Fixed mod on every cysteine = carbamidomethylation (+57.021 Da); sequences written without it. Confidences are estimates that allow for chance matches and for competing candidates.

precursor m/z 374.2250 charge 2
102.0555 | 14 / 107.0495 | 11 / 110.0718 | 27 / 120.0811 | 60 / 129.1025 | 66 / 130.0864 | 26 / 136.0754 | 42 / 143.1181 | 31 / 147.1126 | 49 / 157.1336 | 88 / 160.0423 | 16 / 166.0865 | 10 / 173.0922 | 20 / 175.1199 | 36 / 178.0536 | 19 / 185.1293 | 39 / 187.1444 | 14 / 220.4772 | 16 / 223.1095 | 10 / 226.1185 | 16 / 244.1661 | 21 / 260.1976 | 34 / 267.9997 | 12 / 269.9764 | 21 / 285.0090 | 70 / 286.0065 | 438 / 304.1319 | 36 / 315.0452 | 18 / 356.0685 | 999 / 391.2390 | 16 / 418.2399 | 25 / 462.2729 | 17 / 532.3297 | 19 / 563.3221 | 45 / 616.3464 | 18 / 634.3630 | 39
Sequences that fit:
- LATAMLK (very strong, 99%)
Modified residues: none
Error: -0.8 ppm
Observed mass: 746.435 Da
Marked peaks:
y1-H2O 129.1025
y1-NH3 130.0864
y1 147.1126
a2 157.1336
b2 185.1293
y2 260.1976
y3 391.2390
y4 462.2729
y5 563.3221
y6-H2O 616.3464
y6 634.3630

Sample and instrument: The proteins were cleaved with trypsin. Spectrometer: Orbitrap Fusion. The peak lists were processed by MaxQuant, which moves fragments of known charge to their 1+ m/z.